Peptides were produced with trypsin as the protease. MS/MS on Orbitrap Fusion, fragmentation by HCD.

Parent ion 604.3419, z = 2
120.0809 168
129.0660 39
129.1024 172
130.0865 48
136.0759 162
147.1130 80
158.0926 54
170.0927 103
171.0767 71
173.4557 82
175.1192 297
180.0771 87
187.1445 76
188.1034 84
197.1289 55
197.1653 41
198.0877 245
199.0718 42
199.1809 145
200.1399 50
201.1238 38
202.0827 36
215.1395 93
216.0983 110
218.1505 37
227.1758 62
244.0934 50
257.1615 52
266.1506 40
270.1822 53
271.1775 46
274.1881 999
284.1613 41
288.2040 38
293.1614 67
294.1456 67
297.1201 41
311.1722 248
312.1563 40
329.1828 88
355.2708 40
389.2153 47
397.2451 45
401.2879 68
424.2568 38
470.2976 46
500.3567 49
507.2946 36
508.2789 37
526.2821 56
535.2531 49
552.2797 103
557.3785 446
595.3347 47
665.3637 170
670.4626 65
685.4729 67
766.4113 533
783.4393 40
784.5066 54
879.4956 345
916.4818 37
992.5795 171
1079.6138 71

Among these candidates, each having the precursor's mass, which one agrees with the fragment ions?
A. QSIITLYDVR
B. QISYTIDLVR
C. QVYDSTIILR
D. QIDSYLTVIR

Answer: A

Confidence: 90%
Fragment matches: {"274.19": "y(2)", "766.41": "y(6)", "879.50": "y(7)", "175.12": "y(1)", "311.17": "b(3)-H2O", "198.09": "b(2)-H2O", "992.58": "y(8)", "665.36": "y(5)", "136.08": "imm Y", "199.18": "int. II-CO", "216.10": "b(2)", "552.28": "y(4)", "215.14": "int. IT", "329.18": "b(3)", "188.10": "a(2)", "187.14": "int. IT-CO", "1079.61": "y(9)", "227.18": "int. II", "197.13": "int. IT-H2O", "158.09": "y(1)-NH3", "257.16": "y(2)-NH3", "535.25": "y(4)-NH3", "595.33": "parent-H2O²⁺", "389.22": "y(3)", "199.07": "b(2)-NH3", "312.16": "b(3)-NH3", "424.26": "b(4)-H2O", "201.12": "int. SI", "916.48": "b(8)-H2O"}
Looks chimeric with: KLLDQGQAGDNIGVLLR, 3+, precursor 604.01. Ions: y(2) 288.20, b(3) 355.27, y(3) 401.29, b(4) 470.30, y(4) 500.36, y(5) 557.38, y(6) 670.46, b(7) 783.44, y(7) 784.51